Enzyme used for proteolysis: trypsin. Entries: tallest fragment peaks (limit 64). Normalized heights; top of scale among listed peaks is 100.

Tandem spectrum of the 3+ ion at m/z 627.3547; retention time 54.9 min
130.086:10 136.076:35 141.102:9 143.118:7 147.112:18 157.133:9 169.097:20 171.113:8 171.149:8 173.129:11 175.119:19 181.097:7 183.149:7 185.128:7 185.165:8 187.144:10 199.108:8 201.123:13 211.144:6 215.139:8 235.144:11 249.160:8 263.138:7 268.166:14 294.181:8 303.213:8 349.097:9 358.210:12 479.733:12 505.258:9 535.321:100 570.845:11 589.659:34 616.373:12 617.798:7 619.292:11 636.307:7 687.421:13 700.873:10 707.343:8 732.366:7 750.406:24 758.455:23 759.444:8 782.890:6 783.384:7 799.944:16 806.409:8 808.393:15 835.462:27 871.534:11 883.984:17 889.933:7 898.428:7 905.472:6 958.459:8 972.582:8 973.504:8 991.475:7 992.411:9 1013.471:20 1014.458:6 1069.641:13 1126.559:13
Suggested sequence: IPAVVEAVKAETGKEPNK 90%
Modifications: none
Elemental formula: C83H142N22O27
Share of listed intensity explained: 23%
Bonds covered: 8 of 17
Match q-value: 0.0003
Peak assignments:
- y1-NH3, 130.086
- y1, 147.112
- a2, 183.149
- b2, 211.144
- y3, 358.210
- y17^3, 589.659
- y13^2, 700.873
- y14^2, 750.406
- y15^2, 799.944
- y16^2, 835.462
- y17^2, 883.984
- y9, 973.504